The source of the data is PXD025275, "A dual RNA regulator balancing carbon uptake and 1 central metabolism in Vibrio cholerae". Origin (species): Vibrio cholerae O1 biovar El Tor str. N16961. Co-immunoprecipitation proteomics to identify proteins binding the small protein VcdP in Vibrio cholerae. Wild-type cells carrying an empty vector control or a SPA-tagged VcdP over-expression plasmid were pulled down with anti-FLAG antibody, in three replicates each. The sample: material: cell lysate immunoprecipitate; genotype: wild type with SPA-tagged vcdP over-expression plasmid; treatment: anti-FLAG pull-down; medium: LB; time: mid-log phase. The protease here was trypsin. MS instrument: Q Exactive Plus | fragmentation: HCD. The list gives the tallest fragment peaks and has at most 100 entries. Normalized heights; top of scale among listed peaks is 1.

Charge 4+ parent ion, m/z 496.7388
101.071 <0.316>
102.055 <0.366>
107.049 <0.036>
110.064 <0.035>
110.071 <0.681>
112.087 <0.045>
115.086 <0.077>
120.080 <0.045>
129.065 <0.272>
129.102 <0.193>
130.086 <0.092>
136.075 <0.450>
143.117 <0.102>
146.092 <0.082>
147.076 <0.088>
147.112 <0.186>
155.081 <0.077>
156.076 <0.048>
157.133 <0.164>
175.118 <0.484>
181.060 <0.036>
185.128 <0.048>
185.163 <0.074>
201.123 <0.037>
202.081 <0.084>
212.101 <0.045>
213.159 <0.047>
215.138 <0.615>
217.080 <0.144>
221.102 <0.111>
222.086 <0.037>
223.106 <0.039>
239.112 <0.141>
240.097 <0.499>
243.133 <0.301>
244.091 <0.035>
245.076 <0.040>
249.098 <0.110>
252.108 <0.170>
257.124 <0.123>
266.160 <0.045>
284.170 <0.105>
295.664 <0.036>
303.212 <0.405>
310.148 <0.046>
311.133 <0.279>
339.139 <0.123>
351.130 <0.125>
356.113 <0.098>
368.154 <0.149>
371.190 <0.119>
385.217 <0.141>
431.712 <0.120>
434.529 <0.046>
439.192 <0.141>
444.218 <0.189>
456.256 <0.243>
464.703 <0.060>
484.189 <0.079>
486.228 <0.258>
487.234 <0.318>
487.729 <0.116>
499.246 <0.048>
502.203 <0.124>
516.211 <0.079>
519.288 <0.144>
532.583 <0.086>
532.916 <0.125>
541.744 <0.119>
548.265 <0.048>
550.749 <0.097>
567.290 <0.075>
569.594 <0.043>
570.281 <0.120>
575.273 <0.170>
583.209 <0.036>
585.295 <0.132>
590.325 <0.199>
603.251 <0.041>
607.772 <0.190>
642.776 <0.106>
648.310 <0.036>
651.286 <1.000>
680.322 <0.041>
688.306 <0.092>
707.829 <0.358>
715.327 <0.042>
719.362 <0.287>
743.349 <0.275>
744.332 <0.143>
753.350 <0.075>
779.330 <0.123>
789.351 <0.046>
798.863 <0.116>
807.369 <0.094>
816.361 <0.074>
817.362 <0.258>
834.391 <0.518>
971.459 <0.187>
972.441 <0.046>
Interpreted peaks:
175.12,y1 +R
303.21,y2 +K
519.29,y4 +SE
590.33,y5 +A
295.66,y5++
719.36,y6 +E
834.39,y7 +D
971.46,y8 +H
486.23,y8++
550.75,y9++ +E
607.77,y10++ +N
651.29,y11++ +S
434.53,y11+++
707.83,y12++ +L
743.35,y13++ +A
807.37,y14++ +Q
243.13,b2 +IE
371.19,b3 +Q
499.25,b4 +Q
570.28,b5 +A
817.36,y7-NH3
541.74,y9-H2O++
642.78,y11-NH3++
798.86,y14-NH3++
215.14,a2
157.13,internal AL-CO
185.13,internal AL
201.12,internal LS
202.08,internal SN
217.08,internal SE
244.09,internal NE
245.08,internal DE
257.12,internal QQ
101.07,Q immonium
102.06,E immonium
110.07,H immonium
112.09,R-NH3 immonium
Hits: {"IEQQALSNEHDEASEKR": 0.99}
Calculated mass: 1982.9294 Da
Precursor error: -1.6 ppm
Backbone bonds with an ion: 14 of 16
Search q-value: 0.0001
Source protein: Chaperone protein ClpB (clpB, Q9KU18)
Protein positions: 424-440
Measured neutral mass: 1982.926 Da
Order not shown by the fragments: I1-E2, S14-E15